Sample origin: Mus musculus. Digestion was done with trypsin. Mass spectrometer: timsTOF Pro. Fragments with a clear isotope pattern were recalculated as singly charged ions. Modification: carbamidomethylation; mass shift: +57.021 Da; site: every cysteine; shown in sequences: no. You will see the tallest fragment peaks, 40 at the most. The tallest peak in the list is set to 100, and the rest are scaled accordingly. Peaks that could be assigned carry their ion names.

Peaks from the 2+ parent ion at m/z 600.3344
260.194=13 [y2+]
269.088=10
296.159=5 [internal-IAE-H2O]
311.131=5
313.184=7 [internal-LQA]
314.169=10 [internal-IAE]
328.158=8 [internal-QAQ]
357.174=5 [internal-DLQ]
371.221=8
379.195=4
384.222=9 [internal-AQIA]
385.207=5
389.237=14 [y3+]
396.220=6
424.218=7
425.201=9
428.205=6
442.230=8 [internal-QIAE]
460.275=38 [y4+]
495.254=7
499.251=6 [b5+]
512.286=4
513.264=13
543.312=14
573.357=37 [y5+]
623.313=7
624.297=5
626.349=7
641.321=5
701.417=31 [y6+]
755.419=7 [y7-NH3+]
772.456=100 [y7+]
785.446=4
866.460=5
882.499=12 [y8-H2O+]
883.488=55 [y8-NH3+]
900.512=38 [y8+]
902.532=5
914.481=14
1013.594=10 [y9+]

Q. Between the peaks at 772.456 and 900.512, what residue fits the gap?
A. With a residue mass of 128.059, glutamine (Q) matches the gap of 128.056.

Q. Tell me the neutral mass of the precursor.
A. 1198.654 Da = 2 × (m/z − 1.00728).

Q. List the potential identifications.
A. ADLQAQIAELK (high)

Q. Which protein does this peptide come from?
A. Myosin-11 (Myh11, O08638), residues 1072 to 1082.

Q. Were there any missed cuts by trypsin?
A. Zero.

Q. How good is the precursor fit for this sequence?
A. The theoretical value, m/z 600.3352, yields a relative error of -1.3 ppm.

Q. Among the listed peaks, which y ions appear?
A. y2, y3, y4, y5, y6, y7, y8 and y9.